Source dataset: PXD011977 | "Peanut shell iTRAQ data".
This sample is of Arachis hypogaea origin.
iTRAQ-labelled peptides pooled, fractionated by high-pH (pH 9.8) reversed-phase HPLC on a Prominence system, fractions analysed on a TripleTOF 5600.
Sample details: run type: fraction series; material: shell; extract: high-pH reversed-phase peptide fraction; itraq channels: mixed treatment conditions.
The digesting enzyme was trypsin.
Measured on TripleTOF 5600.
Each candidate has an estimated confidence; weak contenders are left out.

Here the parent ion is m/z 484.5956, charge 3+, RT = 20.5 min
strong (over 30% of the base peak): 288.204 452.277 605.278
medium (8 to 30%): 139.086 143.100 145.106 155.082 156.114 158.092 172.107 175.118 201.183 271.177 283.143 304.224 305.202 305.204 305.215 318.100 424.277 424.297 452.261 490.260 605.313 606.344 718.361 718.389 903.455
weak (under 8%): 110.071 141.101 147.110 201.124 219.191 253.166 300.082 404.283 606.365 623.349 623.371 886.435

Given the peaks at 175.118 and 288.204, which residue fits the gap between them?
The observed gap, 113.086, agrees with the residue mass of leucine or isoleucine (L/I), 113.084.

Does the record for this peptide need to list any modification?
Yes: an iTRAQ 8-plex tag on the N-terminus and deamidation on N6.

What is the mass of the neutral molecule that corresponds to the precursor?
Mass (neutral) 1450.765 Da, computed as (m/z − 1.00728) × 3.

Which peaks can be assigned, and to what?
155.082 → int. PG
158.092 → y1-NH3
175.118 → y1
271.177 → y2-NH3
283.143 → int. PGQ
288.204 → y2
305.215 → whole tag
424.277 → a1
452.277 → b1
490.260 → y4
605.278 → y5
606.365 → b3
718.361 → y6
886.435 → y8-NH3
903.455 → y8

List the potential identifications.
(+304.21)-FPGQLN(+0.98)SDLR (0.98)

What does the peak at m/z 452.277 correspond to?
m/z 452.277 is due to b1, that is, the first residue (F), charge 1+.

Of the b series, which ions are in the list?
b1 and b3.

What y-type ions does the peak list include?
y1, y2, y4, y5, y6 and y8.

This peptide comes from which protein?
Tubulin beta chain (Ahy_B06g079820, A0A444YG88), residues 250 to 259 (other genes whose proteins hold it: 10).